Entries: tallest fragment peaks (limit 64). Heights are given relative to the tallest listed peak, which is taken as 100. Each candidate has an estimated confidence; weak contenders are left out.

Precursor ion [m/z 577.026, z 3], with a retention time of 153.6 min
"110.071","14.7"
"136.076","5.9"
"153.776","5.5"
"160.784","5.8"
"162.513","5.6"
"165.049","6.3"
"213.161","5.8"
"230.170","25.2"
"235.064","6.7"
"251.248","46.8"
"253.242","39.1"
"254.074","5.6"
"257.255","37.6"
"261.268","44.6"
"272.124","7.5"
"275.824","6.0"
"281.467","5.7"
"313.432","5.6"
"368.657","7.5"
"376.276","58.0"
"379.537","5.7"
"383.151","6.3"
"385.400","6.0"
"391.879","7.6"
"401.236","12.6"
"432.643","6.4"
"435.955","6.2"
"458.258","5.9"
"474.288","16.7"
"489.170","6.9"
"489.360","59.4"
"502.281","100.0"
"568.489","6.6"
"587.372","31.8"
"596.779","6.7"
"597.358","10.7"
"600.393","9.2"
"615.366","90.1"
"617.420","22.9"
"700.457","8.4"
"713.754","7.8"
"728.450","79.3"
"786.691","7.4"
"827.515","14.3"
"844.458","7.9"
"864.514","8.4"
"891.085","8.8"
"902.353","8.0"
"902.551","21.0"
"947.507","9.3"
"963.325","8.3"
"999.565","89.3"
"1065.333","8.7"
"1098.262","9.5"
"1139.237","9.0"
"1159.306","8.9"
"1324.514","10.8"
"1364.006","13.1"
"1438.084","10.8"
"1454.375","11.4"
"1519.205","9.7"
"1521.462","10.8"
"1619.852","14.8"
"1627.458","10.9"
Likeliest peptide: [TMT6plex]-GNTILVGDLQLK[TMT6plex] - high, 99%
Modifications: a TMT 6/10/11-plex tag on the N-terminus and a TMT 6/10/11-plex tag on K12
Matched intensity: 57%
Bonds covered: 9 of 11
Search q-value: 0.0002
Stretches of unproven order: G1-N2, G7-D8
Fragment ions:
  213.161 internal-LV
  230.170 whole tag
  272.124 internal-VGD
  376.276 y1
  401.236 b2
  474.288 a3
  489.360 y2
  502.281 b3
  587.372 a4
  597.358 b4-H2O
  600.393 y3-NH3
  615.366 b4
  617.420 y3
  700.457 a5
  728.450 b5
  827.515 b6
  902.551 y6
  999.565 b8

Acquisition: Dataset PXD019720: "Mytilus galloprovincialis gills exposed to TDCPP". The analysed material came from Mytilus galloprovincialis. Experimental condition: run type: fraction series; material: gills; mixed conditions: control, solvent control (acetone) and TDCPP 10 µg/L at 7 and 28 days; extract: high pH reversed-phase peptide fraction; fraction: fraction 6. The digesting enzyme was trypsin. The spectra were recorded on LTQ Orbitrap Elite.